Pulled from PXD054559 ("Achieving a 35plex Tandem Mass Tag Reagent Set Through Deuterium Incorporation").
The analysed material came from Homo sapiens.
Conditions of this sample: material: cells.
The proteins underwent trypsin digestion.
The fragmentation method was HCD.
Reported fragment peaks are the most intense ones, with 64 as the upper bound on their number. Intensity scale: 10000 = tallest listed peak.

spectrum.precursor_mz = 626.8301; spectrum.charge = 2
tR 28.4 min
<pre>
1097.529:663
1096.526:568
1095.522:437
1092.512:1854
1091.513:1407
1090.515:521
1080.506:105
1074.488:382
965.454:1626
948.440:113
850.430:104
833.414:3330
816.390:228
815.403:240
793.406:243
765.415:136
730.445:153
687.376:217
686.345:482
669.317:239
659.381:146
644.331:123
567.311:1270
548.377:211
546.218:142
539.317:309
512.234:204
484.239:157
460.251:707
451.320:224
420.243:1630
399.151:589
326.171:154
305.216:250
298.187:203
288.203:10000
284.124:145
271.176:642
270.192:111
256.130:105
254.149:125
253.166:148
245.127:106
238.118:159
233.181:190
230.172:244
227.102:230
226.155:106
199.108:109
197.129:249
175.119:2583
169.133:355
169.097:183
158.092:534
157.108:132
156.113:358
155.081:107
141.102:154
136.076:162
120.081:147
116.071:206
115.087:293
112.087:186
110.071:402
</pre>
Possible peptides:
#1 [TMTpro]-DFPEGDIR [almost certain]
Modifications: a TMTpro tag on the N-terminus | Formula: C49[13C]7H86N12[15N]2O18 | Theoretical neutral mass: 1251.6420 Da | Error: +2.9 ppm | Matched intensity: 70% | Cleavages seen: 6 of 7 | Species: Homo sapiens | Neutral mass: 1251.646 Da | Order not fixed by the main ion series: P3-E4
Ion assignments:
m/z 288.203: y2
m/z 833.414: y7
m/z 175.119: y1
m/z 420.243: b1
m/z 965.454: b6
m/z 567.311: b2
m/z 460.251: y4
m/z 271.176: y2-NH3
m/z 399.151: internal PEGD
m/z 158.092: y1-NH3
m/z 686.345: y6
m/z 539.317: a2
m/z 305.216: tag ion
m/z 793.406: b4
m/z 815.403: y7-H2O
m/z 669.317: y6-NH3
m/z 227.102: internal PE
m/z 816.390: y7-NH3
m/z 512.234: internal PEGDI
m/z 112.087: immonium R-NH3
m/z 120.081: immonium F
m/z 284.124: internal PEG
m/z 765.415: a4
m/z 157.108: y1-H2O
m/z 270.192: y2-H2O
m/z 199.108: internal PE-CO
m/z 245.127: internal FP
m/z 850.430: b5